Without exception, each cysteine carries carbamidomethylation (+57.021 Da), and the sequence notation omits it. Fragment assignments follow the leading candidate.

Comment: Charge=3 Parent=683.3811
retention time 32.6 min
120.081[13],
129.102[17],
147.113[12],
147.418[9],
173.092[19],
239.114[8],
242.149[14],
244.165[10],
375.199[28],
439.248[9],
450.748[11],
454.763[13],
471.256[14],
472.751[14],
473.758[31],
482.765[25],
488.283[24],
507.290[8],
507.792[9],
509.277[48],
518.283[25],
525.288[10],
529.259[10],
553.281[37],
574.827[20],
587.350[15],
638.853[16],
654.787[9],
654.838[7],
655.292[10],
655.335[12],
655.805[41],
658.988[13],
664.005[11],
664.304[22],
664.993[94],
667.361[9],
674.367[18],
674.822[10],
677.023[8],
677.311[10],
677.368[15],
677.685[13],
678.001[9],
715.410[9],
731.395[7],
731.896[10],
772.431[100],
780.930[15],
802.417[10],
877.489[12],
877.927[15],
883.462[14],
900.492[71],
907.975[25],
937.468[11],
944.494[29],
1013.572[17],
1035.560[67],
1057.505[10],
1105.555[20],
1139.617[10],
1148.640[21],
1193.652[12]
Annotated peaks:
ion	m/z
y3	375.199
y4	488.283
y5	587.350
y6	715.410
y7	772.431
y8	900.492
y8 2+	450.748
y9	1013.572
y9 2+	507.290
b9	877.489
b9 2+	439.248
b10 2+	482.765
b11	1035.560
b11 2+	518.283
b12	1148.640
b12 2+	574.827
b13 2+	638.853
b14 2+	667.361
b15 2+	731.395
b16 2+	780.930
y4-NH3	471.256
y8-NH3	883.462
b10-H2O 2+	473.758
b11-H2O 2+	509.277
internal LQ	242.149
y9 2+ isotope	507.792
b15 2+ isotope	731.896
Suggested sequence: VAVRPAPADSALQGQVLAER - 90%
Modified residues: none | Precursor error: +2.0 ppm | Cleavages seen: 9 of 19 | Precursor neutral mass: 2047.121 Da | Residues the ladder does not order: V1-D9, A18-R20

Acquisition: Fragmented using HCD. No biological sample was used; the peptides were synthesised.